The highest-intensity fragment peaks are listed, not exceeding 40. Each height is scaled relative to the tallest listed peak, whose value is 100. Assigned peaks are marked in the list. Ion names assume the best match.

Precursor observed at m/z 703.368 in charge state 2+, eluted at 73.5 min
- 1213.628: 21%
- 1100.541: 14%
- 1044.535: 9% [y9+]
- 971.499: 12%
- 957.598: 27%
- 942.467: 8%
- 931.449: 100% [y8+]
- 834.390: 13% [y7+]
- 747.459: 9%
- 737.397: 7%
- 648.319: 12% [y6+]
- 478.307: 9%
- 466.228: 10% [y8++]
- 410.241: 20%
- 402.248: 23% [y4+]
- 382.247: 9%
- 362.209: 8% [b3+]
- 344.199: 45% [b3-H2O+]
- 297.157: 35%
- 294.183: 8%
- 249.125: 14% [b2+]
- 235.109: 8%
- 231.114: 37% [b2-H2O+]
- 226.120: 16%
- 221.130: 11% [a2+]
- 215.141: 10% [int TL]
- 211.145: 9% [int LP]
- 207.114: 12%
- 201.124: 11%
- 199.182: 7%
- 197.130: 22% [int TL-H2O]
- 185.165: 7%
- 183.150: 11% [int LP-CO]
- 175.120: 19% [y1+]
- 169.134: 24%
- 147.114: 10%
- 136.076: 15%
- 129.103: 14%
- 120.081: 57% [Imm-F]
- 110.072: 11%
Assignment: FTLLPWMDGVAR [0.99]
Mods: none; Formula: C66H100N16O16S; Calculated monoisotopic mass: 1404.7224 Da; Intensity explained: 57%; Cleavages seen: 7 of 11; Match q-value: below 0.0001

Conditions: For digestion, trypsin was used. Fragmentation was carried out by HCD.